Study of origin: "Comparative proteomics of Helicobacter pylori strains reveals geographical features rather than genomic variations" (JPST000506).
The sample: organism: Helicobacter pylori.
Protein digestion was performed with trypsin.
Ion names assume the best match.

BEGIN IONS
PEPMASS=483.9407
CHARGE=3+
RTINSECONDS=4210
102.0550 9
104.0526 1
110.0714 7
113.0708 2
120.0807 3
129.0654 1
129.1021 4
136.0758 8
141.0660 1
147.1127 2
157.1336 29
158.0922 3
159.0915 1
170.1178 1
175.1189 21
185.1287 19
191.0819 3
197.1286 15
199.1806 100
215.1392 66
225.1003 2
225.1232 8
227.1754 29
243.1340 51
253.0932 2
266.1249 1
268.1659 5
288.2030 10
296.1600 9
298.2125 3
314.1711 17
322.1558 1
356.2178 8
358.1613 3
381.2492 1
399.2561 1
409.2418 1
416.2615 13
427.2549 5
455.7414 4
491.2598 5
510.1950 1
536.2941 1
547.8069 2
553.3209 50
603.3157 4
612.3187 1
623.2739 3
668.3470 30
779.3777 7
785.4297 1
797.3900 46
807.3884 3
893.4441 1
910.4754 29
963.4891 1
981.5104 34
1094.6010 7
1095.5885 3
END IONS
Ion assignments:
imm. E	102.0550
imm. H	110.0714
int LA-28	157.1336
y1-17	158.0922
y1	175.1189
int LA	185.1287
a2	199.1806
int LE-28	215.1392
int DH-28	225.1003
int LE-18	225.1232
b2	227.1754
int LE	243.1340
int DH	253.0932
int HQ	266.1249
y2	288.2030
int ELA-18	296.1600
int LAL	298.2125
int ELA	314.1711
b3	356.2178
int LED	358.1613
y3	416.2615
int LELA	427.2549
y7^2+	455.7414
y8^2+	491.2598
int EDHQ	510.1950
y4-17	536.2941
y9^2+	547.8069
y4	553.3209
y10-18^2+	603.3157
y10^2+	612.3187
y5	668.3470
y6-18	779.3777
y6	797.3900
y7-17	893.4441
y7	910.4754
y8	981.5104
y9	1094.6010
Plausible peptides:
#1 LLELALEDHQIR (99%)
Modifications: none; Elemental formula: C64H108N18O20; Calculated monoisotopic mass: 1448.7987 Da; Mass error: +1.1 ppm; Bond coverage: 10 of 11; Protein match: Diaminopimelate decarboxylase (lysA, A0AAE7P636); Position in protein: 372-383; Taxon: Helicobacter pylori